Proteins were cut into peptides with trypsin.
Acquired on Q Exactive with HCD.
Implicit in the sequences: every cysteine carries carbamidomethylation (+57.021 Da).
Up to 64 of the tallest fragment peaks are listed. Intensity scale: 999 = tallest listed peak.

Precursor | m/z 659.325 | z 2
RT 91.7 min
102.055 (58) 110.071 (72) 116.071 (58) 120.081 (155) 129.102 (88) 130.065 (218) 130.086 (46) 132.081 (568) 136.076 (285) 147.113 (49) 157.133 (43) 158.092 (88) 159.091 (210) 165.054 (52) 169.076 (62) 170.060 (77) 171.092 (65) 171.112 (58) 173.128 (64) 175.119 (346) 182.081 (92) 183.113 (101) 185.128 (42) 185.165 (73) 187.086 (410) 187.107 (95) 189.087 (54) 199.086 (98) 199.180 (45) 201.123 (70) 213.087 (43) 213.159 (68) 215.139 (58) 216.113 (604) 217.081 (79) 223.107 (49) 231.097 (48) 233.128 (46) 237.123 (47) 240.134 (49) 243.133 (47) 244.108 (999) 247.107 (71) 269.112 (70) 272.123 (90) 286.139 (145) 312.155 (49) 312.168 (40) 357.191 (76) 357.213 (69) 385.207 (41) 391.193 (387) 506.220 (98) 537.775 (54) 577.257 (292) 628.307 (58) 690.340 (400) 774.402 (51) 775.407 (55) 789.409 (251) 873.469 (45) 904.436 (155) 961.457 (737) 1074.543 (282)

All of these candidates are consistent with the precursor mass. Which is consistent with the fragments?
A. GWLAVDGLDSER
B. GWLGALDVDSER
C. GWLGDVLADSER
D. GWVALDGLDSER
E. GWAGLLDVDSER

Choose C, GWLGDVLADSER. The matched b and y ions number 8 for A, 9 for B, 13 for C, 7 for D and 6 for E.

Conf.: 99%
Peak labels: 244.11 [b2], 961.46 [y9], 216.11 [a2], 690.34 [y6], 391.19 [y3], 175.12 [y1], 577.26 [y5], 1074.54 [y10], 789.41 [y7], 159.09 [imm. W], 904.44 [y8], 286.14 [internal-LGD], 506.22 [y4], 272.12 [internal-GDV], 158.09 [y1-17], 217.08 [internal-SE], 357.19 [b3], 185.17 [internal-VL-28], 213.16 [internal-VL], 102.06 [imm. E], 171.11 [internal-LG], 628.31 [b6], 537.78 [y10^2+], 189.09 [internal-SE-28], 157.13 [internal-LA-28], 185.13 [internal-LA], 385.21 [internal-LGDV]